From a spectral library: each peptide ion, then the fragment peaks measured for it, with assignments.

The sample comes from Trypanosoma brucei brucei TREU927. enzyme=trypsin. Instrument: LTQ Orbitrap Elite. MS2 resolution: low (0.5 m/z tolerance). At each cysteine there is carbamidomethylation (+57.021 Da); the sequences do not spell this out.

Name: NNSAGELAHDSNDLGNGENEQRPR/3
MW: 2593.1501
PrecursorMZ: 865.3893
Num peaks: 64
400.3 60 y6^2
539.2 42 y4-NH3
556.3 74 y4
579.0 45 y10^2
613.6 85 y16^3
635.6 576 y11^2
636.6 138
669.4 63
711.7 61
723.4 50
736.9 152 y20^3
754.8 61
760.6 156 y21^3
761.5 42
783.7 282
784.7 45
789.7 464 y22^3
793.7 449 y14^2
794.5 164
806.4 46
822.5 61
825.0 49 b17-H2O^2
827.8 112 y23^3
831.0 156
839.8 83
843.4 83
847.8 88
848.7 179
851.2 337 y15^2
852.1 88
854.1 721
854.9 105
857.1 56
911.2 138
919.7 661 y16^2
920.6 248
937.5 52
946.4 80
955.3 794 y17^2 or b19^2
956.1 190
1003.3 52
1009.4 61 b10
1010.3 54
1011.8 540 y18^2
1012.7 168
1058.6 42
1067.3 49
1076.4 172 y19^2
1077.3 56
1095.8 101
1096.7 139
1104.8 999 y20^2
1105.7 467
1131.8 149
1140.2 586 y21^2
1141.2 388
1174.9 50
1175.6 68
1183.9 497 y22^2
1184.7 326
1246.5 66
1269.9 74
1325.7 122 b13
1326.7 53 b13 13C
P(correct): 99%

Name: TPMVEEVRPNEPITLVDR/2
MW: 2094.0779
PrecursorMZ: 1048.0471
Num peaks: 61
603.4 13 y5
687.4 13
705.1 117 y12^2
760.7 17
769.6 113 y13^2
788.7 20
813.5 135 y7
814.5 43 y7 13C
815.8 11
881.6 11
883.7 20 y15^2
898.5 15
924.6 15
925.5 18
942.5 61
943.5 30
949.2 99 y16^2
950.0 16
954.3 51
997.9 34
1004.0 13
1004.8 16
1008.3 12
1009.3 19
1017.4 156
1018.1 72
1026.3 999
1027.1 315
1030.3 89
1031.2 69
1039.0 32 p-H2O^2
1039.7 42
1056.6 10
1135.5 15
1136.7 14
1145.6 15
1151.4 52
1152.2 19
1153.6 137 y10
1154.6 81 y10 13C
1155.7 15
1234.9 16
1238.6 24
1239.6 14
1254.7 11
1265.6 12
1282.6 82 b11
1283.7 45 b11 13C
1292.8 17
1391.9 13
1492.8 11
1493.7 15
1877.0 31
1878.0 41
1879.0 13
1903.0 23 b17-H2O
1904.0 22
1905.0 16
1921.0 77 b17
1922.0 76 b17 13C
1923.0 51
P(correct): 99%

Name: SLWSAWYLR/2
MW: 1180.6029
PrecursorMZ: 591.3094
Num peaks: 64
173.2 122 a2
175.2 25 y1
201.2 106 b2
274.2 49
288.3 68 y2
341.2 34
342.2 45
361.3 30
387.2 109 b3
388.5 26
446.3 25 a4
451.4 234 y3
456.4 27 b4-H2O
462.3 24
474.3 77 b4
477.5 35
482.6 112
491.3 999 y7^2
492.5 26
509.3 26
514.5 24
520.5 29
524.0 32
527.3 153 b5-H2O
528.3 36 b5-H2O 13C
545.3 101 b5
546.2 25 b5 13C
560.7 27
570.5 43
573.4 81
574.4 61
575.9 24
576.6 33
578.7 27
579.6 97
581.7 68
582.7 248 p-H2O^2
632.0 25
637.4 379 y4
638.5 34 y4 13C
685.5 38
686.3 36
694.9 43
708.4 262 y5
709.6 33 y5 13C
713.5 31 b6-H2O
724.3 25
729.4 29
731.5 75 b6
735.3 37
756.3 40
773.4 30
778.1 34
780.7 50
785.5 46
795.5 429 y6
796.5 81 y6 13C
811.3 31
876.6 27 b7-H2O
894.6 38 b7
963.7 45
981.6 397 y7
982.7 101 y7 13C
1007.8 57
P(correct): 99%

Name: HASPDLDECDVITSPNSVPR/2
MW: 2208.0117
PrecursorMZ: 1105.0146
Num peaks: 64
430.3 129
431.3 137
432.3 103
475.3 238
476.3 235
669.5 431 y6
736.5 85 b7
756.4 532 y7
757.5 103 y7 13C
842.5 87 y15-H2O^2
857.5 670 y8
858.5 102 y8 13C
859.5 75
887.6 77
903.7 141
904.6 115
905.5 79
941.6 77
949.6 97
958.6 208
970.6 332 y9
971.6 89 y9 13C
976.6 99
992.3 115 y18-H2O^2
1001.1 118 y18^2
1027.7 78 y19-H2O^2
1031.0 166
1050.4 109
1051.5 91
1060.6 77
1062.9 78
1063.6 109
1069.7 674 y10
1070.6 372 y10 13C
1071.9 340
1072.5 438
1073.2 252
1074.4 283
1075.4 86
1078.9 79
1081.4 90
1082.5 173
1083.3 228
1086.7 995
1087.7 999
1088.6 238
1122.6 74 b10-H2O
1140.5 298 b10
1239.6 170 b11
1334.7 85 b12-H2O
1344.8 180 y12
1345.8 99 y12 13C
1352.7 243 b12
1435.7 99 b13-H2O
1473.9 291 y13
1474.8 132 y13 13C
1504.9 81
1523.0 103
1540.8 176 b14
1589.8 210
1701.9 236 y15
1702.9 175 y15 13C
1914.0 399 y17
1915.0 208 y17 13C
P(correct): 99%